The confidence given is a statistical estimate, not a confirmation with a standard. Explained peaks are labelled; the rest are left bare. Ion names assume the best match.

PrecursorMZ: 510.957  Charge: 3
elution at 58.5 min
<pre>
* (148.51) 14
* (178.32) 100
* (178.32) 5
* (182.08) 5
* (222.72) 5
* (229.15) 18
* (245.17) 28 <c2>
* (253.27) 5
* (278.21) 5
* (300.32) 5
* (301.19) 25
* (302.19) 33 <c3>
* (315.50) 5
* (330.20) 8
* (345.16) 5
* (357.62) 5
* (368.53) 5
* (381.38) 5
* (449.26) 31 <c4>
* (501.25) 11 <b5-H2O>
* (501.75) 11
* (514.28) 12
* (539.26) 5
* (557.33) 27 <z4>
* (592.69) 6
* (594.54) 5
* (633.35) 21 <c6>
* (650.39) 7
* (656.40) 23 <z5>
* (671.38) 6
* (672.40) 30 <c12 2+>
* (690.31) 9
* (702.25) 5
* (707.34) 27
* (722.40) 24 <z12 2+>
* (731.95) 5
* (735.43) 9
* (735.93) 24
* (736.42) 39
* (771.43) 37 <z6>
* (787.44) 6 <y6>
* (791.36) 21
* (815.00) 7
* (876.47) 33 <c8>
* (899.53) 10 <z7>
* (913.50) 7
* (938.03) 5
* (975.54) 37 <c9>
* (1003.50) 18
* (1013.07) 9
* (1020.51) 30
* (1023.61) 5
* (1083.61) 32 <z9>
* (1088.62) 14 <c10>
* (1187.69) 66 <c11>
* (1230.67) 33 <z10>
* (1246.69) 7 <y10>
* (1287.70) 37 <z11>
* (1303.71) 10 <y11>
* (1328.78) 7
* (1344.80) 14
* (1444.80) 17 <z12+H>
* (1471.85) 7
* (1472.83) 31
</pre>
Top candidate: ARGFSPKDVLVRW 0.99
Modified residues: none
Chemical formula: C71H111N21O17
Calculated monoisotopic mass: 1529.8467 Da
Cleavages seen: 11 of 12
Precursor neutral mass: 1529.849 Da
Order not shown by the fragments: S5-P6

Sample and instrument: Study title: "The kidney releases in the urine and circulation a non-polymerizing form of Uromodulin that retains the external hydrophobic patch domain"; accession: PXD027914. The analysed material came from Homo sapiens. The sample was digested using chymotrypsin. Fragmentation technique: EThcD.